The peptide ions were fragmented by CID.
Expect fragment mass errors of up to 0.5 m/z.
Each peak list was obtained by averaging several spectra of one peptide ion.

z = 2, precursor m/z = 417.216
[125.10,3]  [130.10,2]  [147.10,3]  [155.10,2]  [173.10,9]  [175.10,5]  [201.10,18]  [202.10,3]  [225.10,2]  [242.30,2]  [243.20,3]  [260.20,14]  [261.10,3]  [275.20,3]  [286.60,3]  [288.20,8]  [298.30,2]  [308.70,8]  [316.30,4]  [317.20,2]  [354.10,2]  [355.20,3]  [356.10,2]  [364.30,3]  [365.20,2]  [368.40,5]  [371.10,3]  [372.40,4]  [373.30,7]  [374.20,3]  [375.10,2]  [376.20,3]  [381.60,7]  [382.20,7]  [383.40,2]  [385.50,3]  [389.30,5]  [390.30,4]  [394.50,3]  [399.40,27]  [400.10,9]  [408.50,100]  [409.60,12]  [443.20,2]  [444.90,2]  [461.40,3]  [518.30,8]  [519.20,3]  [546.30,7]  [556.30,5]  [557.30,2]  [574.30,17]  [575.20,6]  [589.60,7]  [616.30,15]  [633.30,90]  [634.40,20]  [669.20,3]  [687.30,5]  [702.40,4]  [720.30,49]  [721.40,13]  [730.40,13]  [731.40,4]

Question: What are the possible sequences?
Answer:
1) LSDEELK - 0.99

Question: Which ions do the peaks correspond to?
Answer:
y1-NH3	130.10
y1	147.10
a2	173.10
b2	201.10
y2-NH3	243.20
y2	260.20
a3	288.20
y3	389.30
precursor-H2O^2	408.50
y4	518.30
y4+i	519.20
b5-H2O	556.30
b5-H2O+i	557.30
b5	574.30
b5+i	575.20
y5-NH3	616.30
y5	633.30
y5+i	634.40
b6	687.30
y6-H2O	702.40
y6	720.30
y6+i	721.40

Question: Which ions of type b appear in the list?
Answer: b2, b5 and b6.